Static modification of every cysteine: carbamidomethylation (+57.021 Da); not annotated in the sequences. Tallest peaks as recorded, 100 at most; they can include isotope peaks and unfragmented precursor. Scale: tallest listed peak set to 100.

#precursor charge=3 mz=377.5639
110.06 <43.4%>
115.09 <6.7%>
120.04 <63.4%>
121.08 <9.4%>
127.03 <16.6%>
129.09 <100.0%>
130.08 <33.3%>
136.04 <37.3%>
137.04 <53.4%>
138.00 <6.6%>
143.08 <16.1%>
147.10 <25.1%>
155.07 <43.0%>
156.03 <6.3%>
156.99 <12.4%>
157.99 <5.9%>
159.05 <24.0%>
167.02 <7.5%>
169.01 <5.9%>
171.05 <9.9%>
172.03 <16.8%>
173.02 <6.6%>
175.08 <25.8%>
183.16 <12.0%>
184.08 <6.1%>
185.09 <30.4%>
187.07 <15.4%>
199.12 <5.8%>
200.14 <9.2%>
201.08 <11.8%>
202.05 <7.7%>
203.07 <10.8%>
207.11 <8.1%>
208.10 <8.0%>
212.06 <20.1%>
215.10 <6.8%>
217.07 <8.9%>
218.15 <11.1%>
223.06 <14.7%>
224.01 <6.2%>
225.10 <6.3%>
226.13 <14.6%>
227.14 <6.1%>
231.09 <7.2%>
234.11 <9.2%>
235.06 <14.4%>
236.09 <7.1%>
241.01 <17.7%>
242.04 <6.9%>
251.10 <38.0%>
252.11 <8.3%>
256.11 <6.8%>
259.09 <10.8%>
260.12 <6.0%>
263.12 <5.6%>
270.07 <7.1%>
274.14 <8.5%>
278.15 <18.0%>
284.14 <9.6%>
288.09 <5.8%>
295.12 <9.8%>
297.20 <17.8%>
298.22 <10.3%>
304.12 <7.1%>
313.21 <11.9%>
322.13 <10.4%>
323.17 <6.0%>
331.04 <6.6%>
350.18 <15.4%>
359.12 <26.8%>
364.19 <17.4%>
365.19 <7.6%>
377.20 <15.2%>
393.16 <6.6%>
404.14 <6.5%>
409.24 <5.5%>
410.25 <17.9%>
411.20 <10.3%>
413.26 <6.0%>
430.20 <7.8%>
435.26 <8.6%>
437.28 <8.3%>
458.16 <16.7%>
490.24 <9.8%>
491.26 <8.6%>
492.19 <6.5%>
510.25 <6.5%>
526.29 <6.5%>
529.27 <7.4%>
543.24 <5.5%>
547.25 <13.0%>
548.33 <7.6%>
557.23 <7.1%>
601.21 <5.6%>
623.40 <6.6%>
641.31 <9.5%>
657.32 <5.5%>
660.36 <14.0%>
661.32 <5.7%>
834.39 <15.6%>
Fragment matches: nothing assigned
Possible peptides: unidentified
Measured neutral mass: 1129.670 Da

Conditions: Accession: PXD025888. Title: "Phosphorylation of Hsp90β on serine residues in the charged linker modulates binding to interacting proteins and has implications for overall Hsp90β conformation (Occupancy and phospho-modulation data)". Sample source (organism): Homo sapiens. Spectra were acquired on Orbitrap Fusion. Fragment masses are of low resolution, good to about 0.5 m/z.